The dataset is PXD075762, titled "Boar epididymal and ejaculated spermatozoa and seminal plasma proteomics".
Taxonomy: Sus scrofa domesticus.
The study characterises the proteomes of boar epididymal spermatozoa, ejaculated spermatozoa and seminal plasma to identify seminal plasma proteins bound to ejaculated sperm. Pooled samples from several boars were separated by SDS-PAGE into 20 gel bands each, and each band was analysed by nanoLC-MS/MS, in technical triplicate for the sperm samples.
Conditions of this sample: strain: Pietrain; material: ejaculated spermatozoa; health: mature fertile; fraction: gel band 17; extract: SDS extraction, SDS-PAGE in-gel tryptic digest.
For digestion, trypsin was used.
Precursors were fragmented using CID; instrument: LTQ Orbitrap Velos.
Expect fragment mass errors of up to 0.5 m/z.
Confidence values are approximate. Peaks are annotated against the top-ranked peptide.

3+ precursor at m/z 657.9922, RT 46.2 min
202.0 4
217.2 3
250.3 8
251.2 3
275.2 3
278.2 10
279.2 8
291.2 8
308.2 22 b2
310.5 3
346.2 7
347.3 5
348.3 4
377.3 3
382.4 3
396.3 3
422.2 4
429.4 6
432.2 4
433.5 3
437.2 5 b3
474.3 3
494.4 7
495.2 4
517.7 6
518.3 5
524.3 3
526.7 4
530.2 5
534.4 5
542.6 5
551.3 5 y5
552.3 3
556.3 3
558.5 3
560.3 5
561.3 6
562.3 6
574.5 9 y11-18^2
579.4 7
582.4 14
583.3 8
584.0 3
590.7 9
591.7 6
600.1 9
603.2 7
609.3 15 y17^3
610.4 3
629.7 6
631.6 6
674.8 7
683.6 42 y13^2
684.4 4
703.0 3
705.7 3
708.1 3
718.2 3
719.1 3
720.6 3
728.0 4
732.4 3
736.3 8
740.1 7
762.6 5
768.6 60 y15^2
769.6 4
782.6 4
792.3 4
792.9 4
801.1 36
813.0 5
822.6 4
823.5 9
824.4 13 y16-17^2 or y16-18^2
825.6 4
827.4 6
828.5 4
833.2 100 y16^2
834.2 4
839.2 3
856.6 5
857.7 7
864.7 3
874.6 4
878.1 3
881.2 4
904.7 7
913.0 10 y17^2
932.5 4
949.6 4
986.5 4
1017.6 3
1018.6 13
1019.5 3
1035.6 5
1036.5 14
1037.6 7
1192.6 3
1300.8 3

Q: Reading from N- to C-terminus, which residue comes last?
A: That is lysine (K).

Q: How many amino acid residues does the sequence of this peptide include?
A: Its length is 18 residues.

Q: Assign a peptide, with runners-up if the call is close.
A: FC(+57.02)EGLSILNRGSSGM(+15.99)TVK (prob. 99%)

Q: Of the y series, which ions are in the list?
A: y5, y13, y15, y16 and y17.

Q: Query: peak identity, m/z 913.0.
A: m/z 913.0: y17^2, the last 17 residues (CEGLSILNRGSSGMTVK), charge 2+.